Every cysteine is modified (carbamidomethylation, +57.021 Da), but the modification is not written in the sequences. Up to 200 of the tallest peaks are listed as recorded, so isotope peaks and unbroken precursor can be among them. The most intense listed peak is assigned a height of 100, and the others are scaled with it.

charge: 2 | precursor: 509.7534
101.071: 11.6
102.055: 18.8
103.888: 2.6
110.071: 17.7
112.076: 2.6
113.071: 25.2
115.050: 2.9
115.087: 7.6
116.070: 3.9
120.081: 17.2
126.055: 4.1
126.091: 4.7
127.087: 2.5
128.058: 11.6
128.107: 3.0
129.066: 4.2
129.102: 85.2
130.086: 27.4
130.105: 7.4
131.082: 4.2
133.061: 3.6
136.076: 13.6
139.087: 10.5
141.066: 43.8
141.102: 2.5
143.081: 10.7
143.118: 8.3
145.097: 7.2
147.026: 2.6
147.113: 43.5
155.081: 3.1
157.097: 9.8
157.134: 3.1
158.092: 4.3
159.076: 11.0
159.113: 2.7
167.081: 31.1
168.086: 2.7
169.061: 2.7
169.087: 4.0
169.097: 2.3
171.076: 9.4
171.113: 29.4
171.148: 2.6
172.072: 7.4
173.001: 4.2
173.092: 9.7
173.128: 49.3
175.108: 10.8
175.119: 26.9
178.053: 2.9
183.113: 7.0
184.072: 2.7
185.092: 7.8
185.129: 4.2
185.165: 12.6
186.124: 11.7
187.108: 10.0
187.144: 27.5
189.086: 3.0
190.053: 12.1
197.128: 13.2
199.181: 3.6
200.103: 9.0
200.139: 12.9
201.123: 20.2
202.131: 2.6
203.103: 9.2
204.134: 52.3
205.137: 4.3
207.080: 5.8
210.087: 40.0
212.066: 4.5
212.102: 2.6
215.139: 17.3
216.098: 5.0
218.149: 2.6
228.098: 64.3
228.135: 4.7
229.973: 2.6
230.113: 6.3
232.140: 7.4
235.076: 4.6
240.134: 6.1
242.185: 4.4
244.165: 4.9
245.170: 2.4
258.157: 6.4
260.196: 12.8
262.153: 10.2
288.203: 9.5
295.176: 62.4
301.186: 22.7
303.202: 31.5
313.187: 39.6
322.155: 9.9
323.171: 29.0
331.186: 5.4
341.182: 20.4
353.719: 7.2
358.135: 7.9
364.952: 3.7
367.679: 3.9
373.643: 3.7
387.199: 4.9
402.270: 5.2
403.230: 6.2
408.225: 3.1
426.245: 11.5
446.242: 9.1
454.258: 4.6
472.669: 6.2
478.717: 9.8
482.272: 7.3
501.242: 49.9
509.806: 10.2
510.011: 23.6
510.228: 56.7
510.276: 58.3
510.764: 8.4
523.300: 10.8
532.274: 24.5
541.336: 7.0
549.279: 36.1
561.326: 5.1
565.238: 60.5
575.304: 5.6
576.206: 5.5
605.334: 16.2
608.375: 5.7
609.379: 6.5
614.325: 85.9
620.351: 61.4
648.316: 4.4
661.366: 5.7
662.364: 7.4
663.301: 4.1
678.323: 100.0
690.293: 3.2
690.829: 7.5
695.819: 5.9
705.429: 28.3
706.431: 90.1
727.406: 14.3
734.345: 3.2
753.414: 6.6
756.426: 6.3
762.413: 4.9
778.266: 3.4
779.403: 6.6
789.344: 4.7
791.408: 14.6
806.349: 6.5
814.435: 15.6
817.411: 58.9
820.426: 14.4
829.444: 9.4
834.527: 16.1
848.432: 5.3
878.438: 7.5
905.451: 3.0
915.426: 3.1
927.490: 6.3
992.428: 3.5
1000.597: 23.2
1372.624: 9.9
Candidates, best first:
1) (+26.02)-GGSIINEM(+15.99)R [good]
Error: +0.9 ppm; Backbone bonds with an ion: 6 of 8; Measured neutral mass: 1017.492 Da; Residues the ladder does not order: G1-G2, N6-E7
Labelled peaks: 102.055 [E immonium] | 113.071 [a2] | 141.066 [b2] | 158.092 [y1-NH3] | 175.119 [y1] | 200.103 [a3] | 210.087 [b3-H2O] | 228.098 [b3] | 258.157 [y2-CH4SO] | 313.187 [a4] | 322.155 [y2] | 323.171 [b4-H2O] | 341.182 [b4] | 387.199 [y6-H2O 2+] | 501.242 [precursor-NH3 2+] | 565.238 [y4] | 614.325 [y5-CH4SO] | 678.323 [y5] | 727.406 [y6-CH4SO] | 791.408 [y6] | 878.438 [y7]

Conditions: The biological material was derived from Nicotiana benthamiana. The sample: material: leaf nuclear fractions and isolated Cajal bodies; extract: fluorescence-activated sorted nuclei and particles, crosslink reversed; method: label-free, Orbitrap Exploris 480, top20 HCD; pooled peak list. Proteins were subjected to digestion with trypsin. The peak lists were processed by MaxQuant, which moves fragments of known charge to their 1+ m/z.